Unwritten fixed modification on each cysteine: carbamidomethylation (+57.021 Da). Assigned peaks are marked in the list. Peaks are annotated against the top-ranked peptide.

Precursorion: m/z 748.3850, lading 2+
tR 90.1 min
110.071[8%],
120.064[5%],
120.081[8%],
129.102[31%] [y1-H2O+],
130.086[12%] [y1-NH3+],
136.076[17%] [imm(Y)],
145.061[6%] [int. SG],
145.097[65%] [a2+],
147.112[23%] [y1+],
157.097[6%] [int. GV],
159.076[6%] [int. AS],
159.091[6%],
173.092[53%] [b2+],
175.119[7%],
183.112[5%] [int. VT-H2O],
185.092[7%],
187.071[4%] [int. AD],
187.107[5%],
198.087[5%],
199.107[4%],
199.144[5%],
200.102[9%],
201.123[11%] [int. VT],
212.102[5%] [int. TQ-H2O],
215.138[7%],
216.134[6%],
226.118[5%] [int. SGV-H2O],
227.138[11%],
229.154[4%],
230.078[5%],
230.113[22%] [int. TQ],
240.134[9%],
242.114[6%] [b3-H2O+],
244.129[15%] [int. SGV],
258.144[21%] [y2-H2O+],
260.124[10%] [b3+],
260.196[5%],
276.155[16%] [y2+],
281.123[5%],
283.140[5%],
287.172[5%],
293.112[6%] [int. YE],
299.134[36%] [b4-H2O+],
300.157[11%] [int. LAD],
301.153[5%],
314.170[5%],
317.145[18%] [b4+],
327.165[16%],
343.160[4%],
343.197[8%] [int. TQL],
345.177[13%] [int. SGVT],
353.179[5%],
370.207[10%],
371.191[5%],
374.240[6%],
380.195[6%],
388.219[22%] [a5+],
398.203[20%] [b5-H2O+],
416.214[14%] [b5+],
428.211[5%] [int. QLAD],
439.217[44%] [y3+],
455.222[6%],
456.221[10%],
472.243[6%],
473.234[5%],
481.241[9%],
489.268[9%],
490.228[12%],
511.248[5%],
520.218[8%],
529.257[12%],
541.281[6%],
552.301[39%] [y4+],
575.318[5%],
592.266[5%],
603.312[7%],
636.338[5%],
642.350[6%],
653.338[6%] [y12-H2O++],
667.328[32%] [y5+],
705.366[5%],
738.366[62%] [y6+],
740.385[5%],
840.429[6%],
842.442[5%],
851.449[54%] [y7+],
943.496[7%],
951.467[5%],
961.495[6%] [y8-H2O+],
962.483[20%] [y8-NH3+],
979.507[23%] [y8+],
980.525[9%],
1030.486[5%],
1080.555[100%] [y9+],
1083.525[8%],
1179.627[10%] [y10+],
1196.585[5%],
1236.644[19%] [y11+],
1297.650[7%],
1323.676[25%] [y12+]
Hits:
  TASGVTQLADIYEK (0.99)
Calculated mass: 1494.7566 Da | Bond coverage: 12 of 13 | Protein's organism: Mus musculus | Residues the ladder does not order: T1-A2

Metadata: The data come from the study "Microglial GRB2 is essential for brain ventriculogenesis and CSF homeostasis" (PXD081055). Organism: Mus musculus. Digestion of the proteins employed trypsin. MS/MS on Q Exactive Plus, fragmentation by HCD.